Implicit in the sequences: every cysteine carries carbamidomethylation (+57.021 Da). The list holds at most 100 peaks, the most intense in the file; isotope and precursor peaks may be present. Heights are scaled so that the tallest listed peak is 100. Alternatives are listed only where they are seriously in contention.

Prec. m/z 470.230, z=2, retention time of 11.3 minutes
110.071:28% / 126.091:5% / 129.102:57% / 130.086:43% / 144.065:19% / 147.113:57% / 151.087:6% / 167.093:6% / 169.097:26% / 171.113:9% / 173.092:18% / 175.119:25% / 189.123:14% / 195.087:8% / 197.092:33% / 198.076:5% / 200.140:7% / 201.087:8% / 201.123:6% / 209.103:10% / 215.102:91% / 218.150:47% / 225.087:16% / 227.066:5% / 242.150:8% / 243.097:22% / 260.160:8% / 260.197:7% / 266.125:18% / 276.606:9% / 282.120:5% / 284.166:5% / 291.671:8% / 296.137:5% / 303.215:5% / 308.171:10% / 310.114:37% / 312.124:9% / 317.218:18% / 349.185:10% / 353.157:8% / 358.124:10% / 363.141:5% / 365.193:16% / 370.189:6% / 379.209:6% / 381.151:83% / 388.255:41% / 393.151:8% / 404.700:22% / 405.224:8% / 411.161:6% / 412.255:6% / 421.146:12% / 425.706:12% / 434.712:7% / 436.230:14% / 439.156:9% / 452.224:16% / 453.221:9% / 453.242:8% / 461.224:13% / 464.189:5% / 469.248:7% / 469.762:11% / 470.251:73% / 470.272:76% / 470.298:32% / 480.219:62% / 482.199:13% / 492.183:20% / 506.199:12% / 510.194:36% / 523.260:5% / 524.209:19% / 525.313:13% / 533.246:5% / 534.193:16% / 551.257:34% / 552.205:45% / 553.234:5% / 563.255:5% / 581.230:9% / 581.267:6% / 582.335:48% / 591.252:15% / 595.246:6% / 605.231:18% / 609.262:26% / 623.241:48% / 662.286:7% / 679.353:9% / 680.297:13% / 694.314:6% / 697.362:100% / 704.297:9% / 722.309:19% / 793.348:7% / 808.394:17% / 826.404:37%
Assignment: [Acetyl]-AEDGHAVAK (confidence 99%)
Mods: acetylation on the N-terminus
Explained intensity: 59%
Bonds covered: 8 of 8
Observed mass: 938.445 Da
Labelled peaks: y7 697.36 | a2 215.10 | internal-DGHA 381.15 | y1 147.11 | y1-H2O 129.10 | b6 623.24 | y6 582.34 | y2 218.15 | b5 552.21 | y1-NH3 130.09 | y4 388.26 | y8 826.40 | internal-DGH 310.11 | imm H 110.07 | y8-H2O++ 404.70 | b2 243.10 | a5 524.21 | b7 722.31 | y3 317.22 | internal-GHA 266.13 | b6-H2O 605.23 | y8-H2O 808.39 | b2-H2O 225.09 | b5-H2O 534.19 | internal-GHAV 365.19 | y5 525.31 | precursor-H2O++ 461.22 | b3 358.12 | internal-HAV 308.17 | y7++ 349.19 | internal-HA 209.10 | b5++ 276.61 | internal-AV 171.11 | b6++ 312.12 | y7-H2O 679.35 | internal-EDGH 439.16 | b7-H2O 704.30 | y6++ 291.67 | internal-AVA 242.15 | internal-GH 195.09 | b8 793.35 | y2-H2O 200.14 | a6 595.25 | internal-HAVA 379.21 | y2-NH3 201.12 | internal-GH-CO 167.09 | a7 694.31

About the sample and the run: The specimen is from Homo sapiens. Experimental condition: clinical group: histologically normal; time: adult; material: testis; extract: SDS-PAGE gel protein fractionation; method: gel fractionation, LTQ Orbitrap Elite; fraction: 15. For digestion, trypsin was used. These are HCD spectra.